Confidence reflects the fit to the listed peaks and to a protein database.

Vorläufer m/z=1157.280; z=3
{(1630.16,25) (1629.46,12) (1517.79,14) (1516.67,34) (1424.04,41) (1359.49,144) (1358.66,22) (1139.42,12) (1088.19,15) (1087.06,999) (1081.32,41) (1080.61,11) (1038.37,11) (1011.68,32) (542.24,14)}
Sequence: LVPEWEPTQILAAVAEVRDHSGGNEAQLQALK
Probability: 60%
Measured neutral mass: 3468.818 Da
Assigned peaks:
- 1516.67: y28++
- 1011.68: y19++
- 1358.66: y26++
- 1080.61: b9

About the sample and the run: Source organism: Acidithiobacillus caldus. Conditions of this sample: strain: DSM 8584; genome: GCF_000175575.2; setting: axenic continuous culture, 38 °C; medium: Mackintosh basal salt medium with 5 mM potassium tetrathionate, pH 2.0. Enzyme used for proteolysis: trypsin. Instrument used: LTQ Orbitrap Elite. Fragmentation used: CID. Fragments were measured at unit resolution, so match them within 0.5 m/z.